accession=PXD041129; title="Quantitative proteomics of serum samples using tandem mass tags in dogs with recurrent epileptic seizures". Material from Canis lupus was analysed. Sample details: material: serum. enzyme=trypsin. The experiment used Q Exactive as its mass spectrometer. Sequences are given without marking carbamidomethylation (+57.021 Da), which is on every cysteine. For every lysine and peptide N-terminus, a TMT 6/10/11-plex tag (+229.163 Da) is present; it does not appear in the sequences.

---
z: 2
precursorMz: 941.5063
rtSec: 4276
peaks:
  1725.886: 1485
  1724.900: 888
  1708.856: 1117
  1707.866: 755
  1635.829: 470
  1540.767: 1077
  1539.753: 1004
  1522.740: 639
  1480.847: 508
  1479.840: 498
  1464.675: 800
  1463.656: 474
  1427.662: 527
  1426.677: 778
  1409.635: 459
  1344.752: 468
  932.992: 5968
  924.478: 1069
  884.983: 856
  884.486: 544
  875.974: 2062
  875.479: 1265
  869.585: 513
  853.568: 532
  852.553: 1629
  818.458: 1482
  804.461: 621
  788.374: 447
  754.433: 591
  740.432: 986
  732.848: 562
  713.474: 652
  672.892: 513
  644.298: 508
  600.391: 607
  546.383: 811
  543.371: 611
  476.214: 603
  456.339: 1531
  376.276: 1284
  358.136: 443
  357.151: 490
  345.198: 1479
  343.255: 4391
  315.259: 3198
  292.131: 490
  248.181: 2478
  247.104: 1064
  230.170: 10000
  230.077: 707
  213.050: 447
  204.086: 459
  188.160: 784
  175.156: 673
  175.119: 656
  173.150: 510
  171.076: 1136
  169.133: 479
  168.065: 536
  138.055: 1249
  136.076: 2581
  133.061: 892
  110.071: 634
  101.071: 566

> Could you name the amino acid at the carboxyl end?
Asparagine, symbol N.

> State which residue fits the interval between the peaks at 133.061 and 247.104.
The gap comes to 114.043. The residue that fits is asparagine (N), residue mass 114.043.

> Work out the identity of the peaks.
- 230.170: tag ion
- 932.992: prec-NH3^2+
- 343.255: b1
- 315.259: a1
- 136.076: imm Y
- 875.974: b13^2+ isotope
- 852.553: b6-NH3
- 456.339: b2
- 818.458: b12^2+
- 875.479: b13^2+
- 1540.767: y13 isotope
- 247.104: y2
- 1539.753: y13
- 133.061: y1
- 1426.677: y12
- 230.077: y2-NH3
- 713.474: b5
- 1522.740: y13-NH3
- 543.371: b3
- 600.391: b4
- 476.214: internal PTYN
- 754.433: b11^2+
- 101.071: imm Q
- 672.892: b10^2+
- 869.585: b6
- 357.151: y3-H2O
- 292.131: internal YQ
- 1409.635: y12-NH3
- 358.136: y3-NH3

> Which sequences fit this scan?
IISGLRPTYNYQNN (high)

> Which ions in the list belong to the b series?
b1, b2, b3, b4, b5, b6, b10, b11, b12 and b13.